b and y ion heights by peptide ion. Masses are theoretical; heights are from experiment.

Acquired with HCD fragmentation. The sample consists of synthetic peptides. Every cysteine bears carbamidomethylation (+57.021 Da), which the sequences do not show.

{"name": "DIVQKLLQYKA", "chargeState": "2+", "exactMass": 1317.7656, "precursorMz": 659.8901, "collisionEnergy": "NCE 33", "ions": [
  {"mz": 218.15, "rel": 63, "annotation": "y2+"},
  {"mz": 229.12, "rel": 100, "annotation": "b2+"},
  {"mz": 328.19, "rel": 31, "annotation": "b3+"},
  {"mz": 381.21, "rel": 28, "annotation": "y3+"},
  {"mz": 432.27, "rel": 3, "annotation": "y7++"},
  {"mz": 456.25, "rel": 10, "annotation": "b4+"},
  {"mz": 469.79, "rel": 1, "annotation": "b8++"},
  {"mz": 496.30, "rel": 9, "annotation": "y8++"},
  {"mz": 509.27, "rel": 16, "annotation": "y4+"},
  {"mz": 545.83, "rel": 43, "annotation": "y9++"},
  {"mz": 551.32, "rel": 2, "annotation": "b9++"},
  {"mz": 584.34, "rel": 6, "annotation": "b5+"},
  {"mz": 602.38, "rel": 8, "annotation": "y10++"},
  {"mz": 615.37, "rel": 2, "annotation": "b10++"},
  {"mz": 622.36, "rel": 19, "annotation": "y5+"},
  {"mz": 697.42, "rel": 22, "annotation": "b6+"},
  {"mz": 735.44, "rel": 22, "annotation": "y6+"},
  {"mz": 810.51, "rel": 13, "annotation": "b7+"},
  {"mz": 863.53, "rel": 30, "annotation": "y7+"},
  {"mz": 938.57, "rel": 11, "annotation": "b8+"},
  {"mz": 991.59, "rel": 20, "annotation": "y8+"},
  {"mz": 1090.66, "rel": 15, "annotation": "y9+"},
  {"mz": 1101.63, "rel": 7, "annotation": "b9+"}
]}

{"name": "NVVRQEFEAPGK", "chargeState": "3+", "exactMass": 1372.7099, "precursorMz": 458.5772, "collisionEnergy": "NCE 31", "ions": [
  {"mz": 147.11, "rel": 16, "annotation": "y1+"},
  {"mz": 151.10, "rel": 2, "annotation": "y3++"},
  {"mz": 186.62, "rel": 1, "annotation": "y4++"},
  {"mz": 204.13, "rel": 17, "annotation": "y2+"},
  {"mz": 214.12, "rel": 15, "annotation": "b2+"},
  {"mz": 251.14, "rel": 4, "annotation": "y5++"},
  {"mz": 301.19, "rel": 100, "annotation": "y3+"},
  {"mz": 313.19, "rel": 1, "annotation": "b3+"},
  {"mz": 324.67, "rel": 2, "annotation": "y6++"},
  {"mz": 372.22, "rel": 32, "annotation": "y4+"},
  {"mz": 453.22, "rel": 2, "annotation": "y8++"},
  {"mz": 501.27, "rel": 16, "annotation": "y5+"},
  {"mz": 531.27, "rel": 18, "annotation": "y9++"},
  {"mz": 580.81, "rel": 84, "annotation": "y10++"},
  {"mz": 585.80, "rel": 4, "annotation": "b10++"},
  {"mz": 630.34, "rel": 9, "annotation": "y11++"},
  {"mz": 648.34, "rel": 9, "annotation": "y6+"},
  {"mz": 726.39, "rel": 4, "annotation": "b6+"},
  {"mz": 777.38, "rel": 2, "annotation": "y7+"},
  {"mz": 905.44, "rel": 1, "annotation": "y8+"}
]}

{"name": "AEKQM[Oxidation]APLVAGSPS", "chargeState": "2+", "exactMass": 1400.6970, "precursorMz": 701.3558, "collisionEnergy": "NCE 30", "ions": [
  {"mz": 201.09, "rel": 1, "annotation": "b2+"},
  {"mz": 203.10, "rel": 100, "annotation": "y2+"},
  {"mz": 290.13, "rel": 8, "annotation": "y3+"},
  {"mz": 347.16, "rel": 2, "annotation": "y4+"},
  {"mz": 418.19, "rel": 5, "annotation": "y5+"},
  {"mz": 443.23, "rel": 2, "annotation": "b8++"},
  {"mz": 457.24, "rel": 2, "annotation": "b4+"},
  {"mz": 492.76, "rel": 3, "annotation": "b9++"},
  {"mz": 517.26, "rel": 1, "annotation": "y6+"},
  {"mz": 528.28, "rel": 3, "annotation": "b10++"},
  {"mz": 556.79, "rel": 2, "annotation": "b11++"},
  {"mz": 600.31, "rel": 1, "annotation": "b12++"},
  {"mz": 604.28, "rel": 2, "annotation": "b5+"},
  {"mz": 675.31, "rel": 7, "annotation": "b6+"},
  {"mz": 727.40, "rel": 3, "annotation": "y8+"},
  {"mz": 885.45, "rel": 4, "annotation": "b8+"},
  {"mz": 984.52, "rel": 7, "annotation": "b9+"},
  {"mz": 1055.56, "rel": 4, "annotation": "b10+"},
  {"mz": 1112.58, "rel": 2, "annotation": "b11+"},
  {"mz": 1199.61, "rel": 10, "annotation": "b12+"}
]}

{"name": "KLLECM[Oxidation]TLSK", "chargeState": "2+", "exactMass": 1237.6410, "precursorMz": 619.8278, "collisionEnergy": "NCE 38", "ions": [
  {"mz": 147.11, "rel": 50, "annotation": "y1+"},
  {"mz": 234.14, "rel": 100, "annotation": "y2+"},
  {"mz": 242.19, "rel": 29, "annotation": "b2+"},
  {"mz": 347.23, "rel": 32, "annotation": "y3+"},
  {"mz": 355.27, "rel": 21, "annotation": "b3+"},
  {"mz": 448.28, "rel": 39, "annotation": "y4+"},
  {"mz": 484.31, "rel": 14, "annotation": "b4+"},
  {"mz": 595.31, "rel": 14, "annotation": "y5+"},
  {"mz": 644.34, "rel": 14, "annotation": "b5+"},
  {"mz": 755.34, "rel": 29, "annotation": "y6+"},
  {"mz": 791.38, "rel": 11, "annotation": "b6+"},
  {"mz": 884.39, "rel": 32, "annotation": "y7+"},
  {"mz": 892.43, "rel": 14, "annotation": "b7+"},
  {"mz": 997.47, "rel": 43, "annotation": "y8+"},
  {"mz": 1110.55, "rel": 18, "annotation": "y9+"}
]}

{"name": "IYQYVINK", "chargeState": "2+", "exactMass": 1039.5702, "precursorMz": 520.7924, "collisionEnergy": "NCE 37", "ions": [
  {"mz": 147.11, "rel": 22, "annotation": "y1+"},
  {"mz": 261.16, "rel": 100, "annotation": "y2+"},
  {"mz": 277.15, "rel": 20, "annotation": "b2+"},
  {"mz": 374.24, "rel": 72, "annotation": "y3+"},
  {"mz": 405.21, "rel": 12, "annotation": "b3+"},
  {"mz": 473.31, "rel": 29, "annotation": "y4+"},
  {"mz": 568.28, "rel": 3, "annotation": "b4+"},
  {"mz": 636.37, "rel": 31, "annotation": "y5+"},
  {"mz": 667.34, "rel": 2, "annotation": "b5+"},
  {"mz": 764.43, "rel": 15, "annotation": "y6+"},
  {"mz": 927.49, "rel": 11, "annotation": "y7+"}
]}

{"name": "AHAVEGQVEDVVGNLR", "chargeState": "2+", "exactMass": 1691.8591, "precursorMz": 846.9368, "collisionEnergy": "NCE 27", "ions": [
  {"mz": 175.12, "rel": 5, "annotation": "y1+"},
  {"mz": 209.10, "rel": 100, "annotation": "b2+"},
  {"mz": 280.14, "rel": 97, "annotation": "b3+"},
  {"mz": 288.20, "rel": 4, "annotation": "y2+"},
  {"mz": 379.21, "rel": 48, "annotation": "b4+"},
  {"mz": 402.25, "rel": 3, "annotation": "y3+"},
  {"mz": 459.27, "rel": 22, "annotation": "y4+"},
  {"mz": 508.25, "rel": 44, "annotation": "b5+"},
  {"mz": 558.34, "rel": 13, "annotation": "y5+"},
  {"mz": 565.27, "rel": 10, "annotation": "b6+"},
  {"mz": 657.40, "rel": 19, "annotation": "y6+"},
  {"mz": 693.33, "rel": 21, "annotation": "b7+"},
  {"mz": 742.89, "rel": 3, "annotation": "y14++"},
  {"mz": 772.43, "rel": 15, "annotation": "y7+"},
  {"mz": 792.40, "rel": 19, "annotation": "b8+"},
  {"mz": 811.42, "rel": 28, "annotation": "y15++"},
  {"mz": 901.47, "rel": 30, "annotation": "y8+"},
  {"mz": 921.44, "rel": 7, "annotation": "b9+"},
  {"mz": 1000.54, "rel": 25, "annotation": "y9+"},
  {"mz": 1036.47, "rel": 9, "annotation": "b10+"},
  {"mz": 1128.60, "rel": 10, "annotation": "y10+"},
  {"mz": 1135.54, "rel": 9, "annotation": "b11+"},
  {"mz": 1185.62, "rel": 62, "annotation": "y11+"},
  {"mz": 1234.61, "rel": 10, "annotation": "b12+"},
  {"mz": 1291.63, "rel": 1, "annotation": "b13+"},
  {"mz": 1314.66, "rel": 60, "annotation": "y12+"},
  {"mz": 1405.67, "rel": 2, "annotation": "b14+"},
  {"mz": 1413.73, "rel": 42, "annotation": "y13+"},
  {"mz": 1484.77, "rel": 60, "annotation": "y14+"},
  {"mz": 1518.75, "rel": 2, "annotation": "b15+"}
]}

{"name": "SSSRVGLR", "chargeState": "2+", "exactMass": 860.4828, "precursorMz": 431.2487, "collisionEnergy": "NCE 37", "ions": [
  {"mz": 175.07, "rel": 18, "annotation": "b2+"},
  {"mz": 175.12, "rel": 100, "annotation": "y1+"},
  {"mz": 344.22, "rel": 8, "annotation": "y6++"},
  {"mz": 345.22, "rel": 36, "annotation": "y3+"},
  {"mz": 418.20, "rel": 14, "annotation": "b4+"},
  {"mz": 444.29, "rel": 49, "annotation": "y4+"},
  {"mz": 574.29, "rel": 17, "annotation": "b6+"},
  {"mz": 687.38, "rel": 14, "annotation": "b7+"}
]}

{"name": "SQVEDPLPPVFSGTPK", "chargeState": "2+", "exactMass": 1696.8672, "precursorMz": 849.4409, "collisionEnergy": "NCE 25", "ions": [
  {"mz": 216.10, "rel": 86, "annotation": "b2+"},
  {"mz": 244.17, "rel": 8, "annotation": "y2+"},
  {"mz": 315.17, "rel": 44, "annotation": "b3+"},
  {"mz": 402.23, "rel": 2, "annotation": "y4+"},
  {"mz": 444.21, "rel": 19, "annotation": "b4+"},
  {"mz": 465.26, "rel": 8, "annotation": "y9++"},
  {"mz": 489.27, "rel": 6, "annotation": "y5+"},
  {"mz": 559.24, "rel": 38, "annotation": "b5+"},
  {"mz": 570.33, "rel": 6, "annotation": "y11++"},
  {"mz": 627.84, "rel": 4, "annotation": "y12++"},
  {"mz": 636.34, "rel": 9, "annotation": "y6+"},
  {"mz": 656.29, "rel": 4, "annotation": "b6+"},
  {"mz": 741.90, "rel": 5, "annotation": "y14++"},
  {"mz": 769.37, "rel": 36, "annotation": "b7+"},
  {"mz": 832.46, "rel": 6, "annotation": "y8+"},
  {"mz": 866.43, "rel": 2, "annotation": "b8+"},
  {"mz": 929.51, "rel": 100, "annotation": "y9+"},
  {"mz": 1042.59, "rel": 6, "annotation": "y10+"},
  {"mz": 1062.55, "rel": 3, "annotation": "b10+"},
  {"mz": 1139.65, "rel": 91, "annotation": "y11+"},
  {"mz": 1209.61, "rel": 2, "annotation": "b11+"},
  {"mz": 1254.67, "rel": 30, "annotation": "y12+"},
  {"mz": 1383.72, "rel": 26, "annotation": "y13+"},
  {"mz": 1454.72, "rel": 2, "annotation": "b14+"},
  {"mz": 1482.78, "rel": 10, "annotation": "y14+"}
]}

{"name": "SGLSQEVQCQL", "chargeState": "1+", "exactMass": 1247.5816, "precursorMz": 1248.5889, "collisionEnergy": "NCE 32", "ions": [
  {"mz": 258.14, "rel": 35, "annotation": "b3+"},
  {"mz": 260.16, "rel": 27, "annotation": "y2+"},
  {"mz": 345.18, "rel": 18, "annotation": "b4+"},
  {"mz": 420.19, "rel": 64, "annotation": "y3+"},
  {"mz": 473.24, "rel": 36, "annotation": "b5+"},
  {"mz": 548.25, "rel": 26, "annotation": "y4+"},
  {"mz": 602.28, "rel": 100, "annotation": "b6+"},
  {"mz": 647.32, "rel": 8, "annotation": "y5+"},
  {"mz": 701.35, "rel": 58, "annotation": "b7+"},
  {"mz": 829.41, "rel": 17, "annotation": "b8+"},
  {"mz": 989.44, "rel": 15, "annotation": "b9+"}
]}

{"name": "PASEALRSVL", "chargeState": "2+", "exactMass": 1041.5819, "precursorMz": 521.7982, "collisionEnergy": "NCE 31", "ions": [
  {"mz": 132.10, "rel": 5, "annotation": "y1+"},
  {"mz": 169.10, "rel": 31, "annotation": "b2+"},
  {"mz": 256.13, "rel": 7, "annotation": "b3+"},
  {"mz": 363.20, "rel": 5, "annotation": "b7++"},
  {"mz": 385.17, "rel": 4, "annotation": "b4+"},
  {"mz": 406.72, "rel": 10, "annotation": "b8++"},
  {"mz": 456.25, "rel": 4, "annotation": "b9++"},
  {"mz": 474.30, "rel": 5, "annotation": "y4+"},
  {"mz": 587.39, "rel": 10, "annotation": "y5+"},
  {"mz": 658.42, "rel": 23, "annotation": "y6+"},
  {"mz": 725.39, "rel": 2, "annotation": "b7+"},
  {"mz": 787.47, "rel": 15, "annotation": "y7+"},
  {"mz": 812.43, "rel": 4, "annotation": "b8+"},
  {"mz": 874.50, "rel": 100, "annotation": "y8+"},
  {"mz": 911.49, "rel": 3, "annotation": "b9+"},
  {"mz": 945.54, "rel": 62, "annotation": "y9+"}
]}

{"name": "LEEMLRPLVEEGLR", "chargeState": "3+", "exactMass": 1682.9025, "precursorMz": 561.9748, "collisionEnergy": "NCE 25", "ions": [
  {"mz": 175.12, "rel": 1, "annotation": "y1+"},
  {"mz": 243.13, "rel": 24, "annotation": "b2+"},
  {"mz": 345.22, "rel": 2, "annotation": "y3+"},
  {"mz": 372.18, "rel": 4, "annotation": "b3+"},
  {"mz": 386.70, "rel": 2, "annotation": "b6++"},
  {"mz": 456.76, "rel": 2, "annotation": "y8++"},
  {"mz": 474.27, "rel": 2, "annotation": "y4+"},
  {"mz": 491.77, "rel": 1, "annotation": "b8++"},
  {"mz": 534.81, "rel": 5, "annotation": "y9++"},
  {"mz": 591.35, "rel": 9, "annotation": "y10++"},
  {"mz": 603.31, "rel": 4, "annotation": "y5+"},
  {"mz": 656.87, "rel": 18, "annotation": "y11++"},
  {"mz": 702.38, "rel": 1, "annotation": "y6+"},
  {"mz": 721.40, "rel": 100, "annotation": "y12++"},
  {"mz": 772.40, "rel": 1, "annotation": "b6+"},
  {"mz": 785.92, "rel": 31, "annotation": "y13++"},
  {"mz": 912.51, "rel": 2, "annotation": "y8+"}
]}

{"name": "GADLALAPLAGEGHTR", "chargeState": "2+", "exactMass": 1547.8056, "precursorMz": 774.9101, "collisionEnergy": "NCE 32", "ions": [
  {"mz": 129.07, "rel": 2, "annotation": "b2+"},
  {"mz": 175.12, "rel": 2, "annotation": "y1+"},
  {"mz": 244.09, "rel": 12, "annotation": "b3+"},
  {"mz": 276.17, "rel": 1, "annotation": "y2+"},
  {"mz": 357.18, "rel": 9, "annotation": "b4+"},
  {"mz": 428.21, "rel": 17, "annotation": "b5+"},
  {"mz": 469.25, "rel": 7, "annotation": "y9++"},
  {"mz": 470.25, "rel": 8, "annotation": "y4+"},
  {"mz": 504.76, "rel": 2, "annotation": "y10++"},
  {"mz": 541.30, "rel": 7, "annotation": "b6+"},
  {"mz": 612.34, "rel": 4, "annotation": "b7+"},
  {"mz": 656.31, "rel": 7, "annotation": "y6+"},
  {"mz": 727.35, "rel": 6, "annotation": "y7+"},
  {"mz": 840.43, "rel": 3, "annotation": "y8+"},
  {"mz": 937.48, "rel": 100, "annotation": "y9+"},
  {"mz": 1008.52, "rel": 40, "annotation": "y10+"},
  {"mz": 1121.61, "rel": 22, "annotation": "y11+"},
  {"mz": 1192.64, "rel": 11, "annotation": "y12+"}
]}

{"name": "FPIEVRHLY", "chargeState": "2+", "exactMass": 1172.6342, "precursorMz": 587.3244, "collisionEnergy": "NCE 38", "ions": [
  {"mz": 182.08, "rel": 6, "annotation": "y1+"},
  {"mz": 245.13, "rel": 19, "annotation": "b2+"},
  {"mz": 295.17, "rel": 6, "annotation": "y2+"},
  {"mz": 344.20, "rel": 1, "annotation": "y5++"},
  {"mz": 358.21, "rel": 3, "annotation": "b3+"},
  {"mz": 408.72, "rel": 1, "annotation": "y6++"},
  {"mz": 432.22, "rel": 8, "annotation": "y3+"},
  {"mz": 440.25, "rel": 3, "annotation": "b7++"},
  {"mz": 465.26, "rel": 6, "annotation": "y7++"},
  {"mz": 487.26, "rel": 5, "annotation": "b4+"},
  {"mz": 513.79, "rel": 26, "annotation": "y8++"},
  {"mz": 588.33, "rel": 13, "annotation": "y4+"},
  {"mz": 687.39, "rel": 50, "annotation": "y5+"},
  {"mz": 742.42, "rel": 7, "annotation": "b6+"},
  {"mz": 816.44, "rel": 100, "annotation": "y6+"},
  {"mz": 879.48, "rel": 6, "annotation": "b7+"},
  {"mz": 929.52, "rel": 85, "annotation": "y7+"},
  {"mz": 1026.57, "rel": 24, "annotation": "y8+"}
]}

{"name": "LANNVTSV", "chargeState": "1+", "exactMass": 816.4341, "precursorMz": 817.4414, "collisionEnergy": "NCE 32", "ions": [
  {"mz": 185.13, "rel": 18, "annotation": "b2+"},
  {"mz": 205.12, "rel": 5, "annotation": "y2+"},
  {"mz": 299.17, "rel": 35, "annotation": "b3+"},
  {"mz": 306.17, "rel": 10, "annotation": "y3+"},
  {"mz": 413.21, "rel": 98, "annotation": "b4+"},
  {"mz": 512.28, "rel": 100, "annotation": "b5+"},
  {"mz": 613.33, "rel": 16, "annotation": "b6+"},
  {"mz": 700.36, "rel": 7, "annotation": "b7+"}
]}